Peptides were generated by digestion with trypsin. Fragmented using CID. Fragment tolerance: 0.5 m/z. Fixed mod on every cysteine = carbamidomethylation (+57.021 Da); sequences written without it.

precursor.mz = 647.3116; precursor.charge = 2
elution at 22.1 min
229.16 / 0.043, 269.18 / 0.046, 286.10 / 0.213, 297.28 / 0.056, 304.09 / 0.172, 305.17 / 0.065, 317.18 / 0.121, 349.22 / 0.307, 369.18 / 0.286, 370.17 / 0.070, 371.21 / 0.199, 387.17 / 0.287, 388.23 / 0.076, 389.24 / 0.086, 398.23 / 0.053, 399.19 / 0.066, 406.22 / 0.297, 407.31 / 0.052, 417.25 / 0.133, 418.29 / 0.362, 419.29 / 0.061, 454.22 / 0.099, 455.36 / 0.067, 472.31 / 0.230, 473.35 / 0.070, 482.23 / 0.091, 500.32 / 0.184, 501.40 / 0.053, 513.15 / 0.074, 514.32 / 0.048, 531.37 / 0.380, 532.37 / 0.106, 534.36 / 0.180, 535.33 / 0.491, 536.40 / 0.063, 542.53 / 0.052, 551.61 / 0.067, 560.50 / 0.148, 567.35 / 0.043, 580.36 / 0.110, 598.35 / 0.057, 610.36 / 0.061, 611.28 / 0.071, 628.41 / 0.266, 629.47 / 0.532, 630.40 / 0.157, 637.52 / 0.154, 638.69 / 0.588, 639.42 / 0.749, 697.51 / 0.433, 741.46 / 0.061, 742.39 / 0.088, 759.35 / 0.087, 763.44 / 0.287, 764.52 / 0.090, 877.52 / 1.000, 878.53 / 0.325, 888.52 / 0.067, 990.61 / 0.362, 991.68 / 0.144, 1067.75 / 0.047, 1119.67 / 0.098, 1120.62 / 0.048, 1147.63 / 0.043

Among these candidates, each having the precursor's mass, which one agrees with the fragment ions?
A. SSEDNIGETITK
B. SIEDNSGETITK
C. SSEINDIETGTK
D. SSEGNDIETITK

C. The b and y ions that match come to 6 for A, 1 for B, 14 for C and 5 for D.

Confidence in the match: 0.99
Assignments: b(3)-H2O (286.10) | b(3) (304.09) | a(4) or y(4)-NH3 (389.24) | b(4)-H2O (399.19) | y(4) (406.22) | y(4) 13C (407.31) | b(4) (417.25) | b(5)-H2O (513.15) | b(5) (531.37) | b(5) 13C (532.37) | y(5) (535.33) | y(5) 13C (536.40) | y(10)^2 (560.50) | p-H2O^2 (638.69) | b(7)-H2O (741.46) | b(7)-NH3 (742.39) | b(7) (759.35) | y(7) (763.44) | y(7) 13C (764.52) | y(8) (877.52) | y(8) 13C (878.53) | b(8) (888.52) | y(9) (990.61) | y(9) 13C (991.68) | y(10) (1119.67) | y(10) 13C (1120.62) | b(11) (1147.63)